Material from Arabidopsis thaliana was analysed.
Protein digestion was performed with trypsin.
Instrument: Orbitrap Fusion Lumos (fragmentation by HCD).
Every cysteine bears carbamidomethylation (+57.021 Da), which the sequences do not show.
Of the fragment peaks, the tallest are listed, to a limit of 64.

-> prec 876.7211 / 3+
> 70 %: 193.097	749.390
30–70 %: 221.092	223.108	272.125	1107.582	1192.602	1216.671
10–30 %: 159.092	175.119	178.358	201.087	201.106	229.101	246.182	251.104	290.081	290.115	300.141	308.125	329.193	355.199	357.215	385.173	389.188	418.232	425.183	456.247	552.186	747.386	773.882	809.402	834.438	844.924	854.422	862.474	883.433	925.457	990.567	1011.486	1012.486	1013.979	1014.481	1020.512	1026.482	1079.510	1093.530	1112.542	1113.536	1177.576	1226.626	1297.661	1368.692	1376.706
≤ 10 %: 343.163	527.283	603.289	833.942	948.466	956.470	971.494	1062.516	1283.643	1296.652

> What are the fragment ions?
193.097 is a2, 221.092 is b2, 246.182 is y2, 290.115 is b3-H2O, 308.125 is b3, 355.199 is int PEK, 357.215 is y3-H2O, 749.390 is y6, 862.474 is y7, 956.470 is y15++, 990.567 is y8, 1013.979 is y16++, 1014.481 is y16++ M+1, 1079.510 is y17++, 1216.671 is y10, 1376.706 is y11

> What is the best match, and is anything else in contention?
GYSYMDFCEVCPEKLPNYEVK
Assignment confidence: 0.99
Likely also present: YRPASSYNSPFFTTNSGAPVWNNNSSMTVGPR, charge 4, m/z 877.41; its peaks: 175.119 is y1, 329.193 is y3, 747.386 is y7, 948.466 is y9, 1062.516 is y10